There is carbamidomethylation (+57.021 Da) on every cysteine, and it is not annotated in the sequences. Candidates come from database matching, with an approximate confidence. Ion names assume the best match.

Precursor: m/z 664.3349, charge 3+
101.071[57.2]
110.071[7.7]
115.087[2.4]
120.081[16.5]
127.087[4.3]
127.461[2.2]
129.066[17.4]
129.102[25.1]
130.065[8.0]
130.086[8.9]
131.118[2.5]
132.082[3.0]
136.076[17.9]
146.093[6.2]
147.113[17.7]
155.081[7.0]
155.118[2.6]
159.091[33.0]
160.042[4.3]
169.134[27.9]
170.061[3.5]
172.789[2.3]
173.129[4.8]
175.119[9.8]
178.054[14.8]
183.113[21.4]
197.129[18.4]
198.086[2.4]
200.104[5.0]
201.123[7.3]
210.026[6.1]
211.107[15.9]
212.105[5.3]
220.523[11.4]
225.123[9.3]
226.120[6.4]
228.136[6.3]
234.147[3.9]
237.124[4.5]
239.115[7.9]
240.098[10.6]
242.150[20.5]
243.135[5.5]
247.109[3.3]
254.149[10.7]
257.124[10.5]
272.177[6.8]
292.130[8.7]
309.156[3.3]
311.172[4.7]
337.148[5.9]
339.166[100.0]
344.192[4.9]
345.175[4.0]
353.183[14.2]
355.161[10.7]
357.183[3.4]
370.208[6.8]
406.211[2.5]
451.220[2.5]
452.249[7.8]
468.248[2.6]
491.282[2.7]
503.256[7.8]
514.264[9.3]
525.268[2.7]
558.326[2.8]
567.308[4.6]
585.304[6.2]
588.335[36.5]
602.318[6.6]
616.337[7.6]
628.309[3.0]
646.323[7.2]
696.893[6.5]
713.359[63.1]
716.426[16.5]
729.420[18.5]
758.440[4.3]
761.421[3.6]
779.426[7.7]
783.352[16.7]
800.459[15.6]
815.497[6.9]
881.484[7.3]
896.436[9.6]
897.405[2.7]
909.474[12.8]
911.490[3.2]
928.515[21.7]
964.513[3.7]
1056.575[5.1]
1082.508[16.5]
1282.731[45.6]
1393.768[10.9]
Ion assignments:
147.113,y_1+ +K
234.147,y_2+ +S
525.268,y_4+ +YQ
783.352,y_6+ +EE
896.436,y_7+ +L
1082.508,y_8+ +W
514.264,b_4+
585.304,b_5+ +A
713.359,b_6+ +Q
357.183,b_6++
909.474,b_8+ +PV
129.102,y_1-H2O+
130.086,y_1-NH3+
344.192,y_3-H2O+
345.175,y_3-NH3+
127.087,b_2-NH3++
881.484,a_8+
101.071,imm. Q
136.076,imm. Y
159.091,imm. W
Top hit: LREDAQPVWLEEYQSK
Posterior probability: 99%
Modified residues: none | Monoisotopic mass: 1989.9796 Da | Precursor error: +1.6 ppm | Bonds covered: 9 of 15 | Residues whose order the peaks leave open: L1-D4, P7-V8, Y13-Q14

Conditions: Cleaved with trypsin. Data were collected on Orbitrap Fusion. Where isotope peaks gave a fragment's charge, it was converted to its singly charged m/z.